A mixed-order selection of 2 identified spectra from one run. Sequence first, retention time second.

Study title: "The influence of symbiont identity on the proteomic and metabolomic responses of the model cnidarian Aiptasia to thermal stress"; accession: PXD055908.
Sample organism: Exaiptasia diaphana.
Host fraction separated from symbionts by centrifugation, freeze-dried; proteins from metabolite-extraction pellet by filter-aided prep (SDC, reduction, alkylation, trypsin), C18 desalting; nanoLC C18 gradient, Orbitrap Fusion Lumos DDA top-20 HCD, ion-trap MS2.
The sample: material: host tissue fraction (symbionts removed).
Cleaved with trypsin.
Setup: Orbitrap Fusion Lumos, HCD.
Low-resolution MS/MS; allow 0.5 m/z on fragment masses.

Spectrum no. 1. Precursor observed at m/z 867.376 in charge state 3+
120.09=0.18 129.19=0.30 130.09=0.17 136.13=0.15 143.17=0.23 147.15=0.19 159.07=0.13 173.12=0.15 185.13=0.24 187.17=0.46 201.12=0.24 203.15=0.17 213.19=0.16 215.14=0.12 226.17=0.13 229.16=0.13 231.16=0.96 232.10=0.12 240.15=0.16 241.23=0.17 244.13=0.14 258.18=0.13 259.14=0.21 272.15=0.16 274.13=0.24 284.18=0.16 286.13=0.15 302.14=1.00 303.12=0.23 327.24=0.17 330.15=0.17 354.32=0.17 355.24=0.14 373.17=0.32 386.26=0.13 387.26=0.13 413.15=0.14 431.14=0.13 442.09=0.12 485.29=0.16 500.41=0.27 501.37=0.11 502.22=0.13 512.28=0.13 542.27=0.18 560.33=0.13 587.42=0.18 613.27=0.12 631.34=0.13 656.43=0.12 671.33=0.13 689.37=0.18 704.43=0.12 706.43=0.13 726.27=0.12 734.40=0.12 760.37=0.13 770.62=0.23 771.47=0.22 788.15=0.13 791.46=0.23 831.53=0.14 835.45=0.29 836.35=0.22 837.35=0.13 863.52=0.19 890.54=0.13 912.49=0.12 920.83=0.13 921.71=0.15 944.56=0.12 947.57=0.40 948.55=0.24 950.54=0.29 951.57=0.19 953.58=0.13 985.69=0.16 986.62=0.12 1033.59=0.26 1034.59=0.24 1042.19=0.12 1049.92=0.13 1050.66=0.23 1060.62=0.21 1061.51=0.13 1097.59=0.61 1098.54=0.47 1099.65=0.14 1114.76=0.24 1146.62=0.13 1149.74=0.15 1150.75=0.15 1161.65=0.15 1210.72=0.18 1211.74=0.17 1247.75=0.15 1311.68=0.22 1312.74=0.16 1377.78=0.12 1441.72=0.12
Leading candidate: DDAAEEEDGEVETIFDTM[Oxidation]SPQKK
Confidence: high
Also possible: n/a
Matched peaks: 120.09: Imm-F, 129.19: y1-H2O, 147.15: y1, 187.17: b4(2+), 203.15: a2, 231.16: b2, 258.18: y2-NH3, 274.13: a3, 302.14: b3, 373.17: b4, 386.26: y3-NH3, 500.41: y4, 501.37: y4 isotope, 502.22: b5, 587.42: y5, 613.27: b6-H2O, 631.34: b6, 656.43: y11(2+), 734.40: y6, 760.37: b7, 770.62: y13(2+), 835.45: y7, 863.52: y15(2+), 950.54: y8, 951.57: y8 isotope, 985.69: y17(2+), 1049.92: y18(2+), 1097.59: y9, 1098.54: y9 isotope, 1114.76: y19(2+), 1210.72: y10, 1211.74: y10 isotope, 1311.68: y11, 1312.74: y11 isotope
RT (min): 52.3

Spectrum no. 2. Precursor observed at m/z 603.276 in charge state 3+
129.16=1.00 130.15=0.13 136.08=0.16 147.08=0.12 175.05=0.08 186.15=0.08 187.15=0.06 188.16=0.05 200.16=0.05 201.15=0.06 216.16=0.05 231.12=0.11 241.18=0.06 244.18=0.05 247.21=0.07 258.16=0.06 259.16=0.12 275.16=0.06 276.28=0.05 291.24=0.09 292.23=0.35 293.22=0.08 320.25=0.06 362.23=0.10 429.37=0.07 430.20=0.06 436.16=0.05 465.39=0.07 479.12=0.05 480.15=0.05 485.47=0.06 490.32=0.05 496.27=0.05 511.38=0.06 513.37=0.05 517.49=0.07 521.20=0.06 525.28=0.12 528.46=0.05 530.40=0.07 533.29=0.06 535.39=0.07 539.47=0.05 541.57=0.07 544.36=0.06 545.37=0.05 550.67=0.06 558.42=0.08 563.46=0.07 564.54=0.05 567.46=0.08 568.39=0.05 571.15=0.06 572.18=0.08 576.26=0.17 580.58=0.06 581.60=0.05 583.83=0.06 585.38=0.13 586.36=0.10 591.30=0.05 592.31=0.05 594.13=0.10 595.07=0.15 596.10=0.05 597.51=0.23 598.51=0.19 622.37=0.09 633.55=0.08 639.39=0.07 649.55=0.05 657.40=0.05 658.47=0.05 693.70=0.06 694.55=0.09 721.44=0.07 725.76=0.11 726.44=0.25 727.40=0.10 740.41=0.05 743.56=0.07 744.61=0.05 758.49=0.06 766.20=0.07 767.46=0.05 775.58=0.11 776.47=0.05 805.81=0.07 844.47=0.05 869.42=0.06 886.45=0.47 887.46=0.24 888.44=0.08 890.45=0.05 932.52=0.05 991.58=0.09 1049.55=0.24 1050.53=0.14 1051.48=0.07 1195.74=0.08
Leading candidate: EEVGKDYEHVEAM[Oxidation]QK
Confidence: high
Also possible: n/a
Matched peaks: 129.16: y1-H2O, 136.08: Imm-Y, 147.08: y1, 231.12: a2, 259.16: b2, 275.16: y2, 525.28: b5-H2O, 544.36: b9(2+), 576.26: y9(2+), 594.13: b10(2+), 597.51: parent-H2O(3+), 622.37: y5, 721.44: y6, 725.76: y12(2+), 775.58: y13(2+)
RT (min): 16.4